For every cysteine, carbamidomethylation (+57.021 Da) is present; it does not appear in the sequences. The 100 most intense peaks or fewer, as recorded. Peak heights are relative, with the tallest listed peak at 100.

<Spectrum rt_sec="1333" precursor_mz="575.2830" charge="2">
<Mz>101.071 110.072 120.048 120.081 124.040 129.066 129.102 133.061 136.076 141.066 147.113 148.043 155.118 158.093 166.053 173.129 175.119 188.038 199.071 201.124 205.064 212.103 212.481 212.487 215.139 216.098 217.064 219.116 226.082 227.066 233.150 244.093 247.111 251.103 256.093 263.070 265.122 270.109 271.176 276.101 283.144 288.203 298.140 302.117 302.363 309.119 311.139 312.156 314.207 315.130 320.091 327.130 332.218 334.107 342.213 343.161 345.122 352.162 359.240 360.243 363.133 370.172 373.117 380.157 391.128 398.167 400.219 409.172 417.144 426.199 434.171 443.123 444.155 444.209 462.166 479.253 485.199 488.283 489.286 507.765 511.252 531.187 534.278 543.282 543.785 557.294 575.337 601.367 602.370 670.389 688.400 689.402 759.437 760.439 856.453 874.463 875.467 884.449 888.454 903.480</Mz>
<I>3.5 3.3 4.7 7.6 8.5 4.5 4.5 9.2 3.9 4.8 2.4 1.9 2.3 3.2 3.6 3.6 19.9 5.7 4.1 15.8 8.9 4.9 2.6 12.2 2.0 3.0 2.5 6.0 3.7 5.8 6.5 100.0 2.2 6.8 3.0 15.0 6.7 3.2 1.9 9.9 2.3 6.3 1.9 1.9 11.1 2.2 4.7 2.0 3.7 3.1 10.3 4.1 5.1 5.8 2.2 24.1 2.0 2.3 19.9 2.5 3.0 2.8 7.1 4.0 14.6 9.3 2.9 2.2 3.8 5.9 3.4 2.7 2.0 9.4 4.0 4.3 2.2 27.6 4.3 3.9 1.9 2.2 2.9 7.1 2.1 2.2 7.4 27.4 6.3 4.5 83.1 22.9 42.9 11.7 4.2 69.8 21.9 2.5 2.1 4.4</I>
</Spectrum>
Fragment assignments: 175.119: y1+ +R | 288.203: y2+ +L | 359.240: y3+ +A | 488.283: y4+ +E | 601.367: y5+ +L | 688.400: y6+ +S | 759.437: y7+ +A | 874.463: y8+ +D | 511.252: y9++ +M[Oxidation] | 129.066: b2+ +AG | 276.101: b3+ +M[Oxidation] | 391.128: b4+ +D | 462.166: b5+ +A | 158.093: y1-NH3+ | 271.176: y2-NH3+ | 342.213: y3-NH3+ | 670.389: y6-H2O+ | 856.453: y8-H2O+ | 479.253: y9-CH4SO++ | 212.103: b3-CH4SO+ | 327.130: b4-CH4SO+ | 373.117: b4-H2O+ | 398.167: b5-CH4SO+ | 444.155: b5-H2O+ | 485.199: b6-CH4SO+ | 531.187: b6-H2O+ | 101.071: a2+ | 363.133: a4+ | 434.171: a5+ | 543.282: prec-CH4SO++ | 173.129: SL-CO internal | 201.124: SL internal | 205.064: GM[Oxidation] internal | 263.070: M[Oxidation]D internal | 320.091: GM[Oxidation]D internal | 334.107: M[Oxidation]DA internal | 360.243: y3+ isotope | 489.286: y4+ isotope | 543.785: prec-CH4SO++ isotope | 602.370: y5+ isotope | 689.402: y6+ isotope | 760.439: y7+ isotope | 875.467: y8+ isotope
Candidates:
#1 AGM[Oxidation]DASLEALR (secure)
Elemental formula: C46H80N14O18S
Theoretical neutral mass: 1148.5496 Da
Mass error: +1.6 ppm
Bonds covered: 9 of 10
Precursor neutral mass: 1148.551 Da

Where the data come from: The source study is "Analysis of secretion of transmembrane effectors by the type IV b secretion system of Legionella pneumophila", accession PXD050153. The sample was obtained from Legionella pneumophila. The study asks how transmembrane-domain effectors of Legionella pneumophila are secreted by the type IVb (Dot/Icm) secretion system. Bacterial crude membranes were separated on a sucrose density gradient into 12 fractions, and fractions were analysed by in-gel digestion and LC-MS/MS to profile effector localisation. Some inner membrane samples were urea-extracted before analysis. The peptides come from proteins digested with trypsin. Note that the data were acquired on Q Exactive with HCD fragmentation.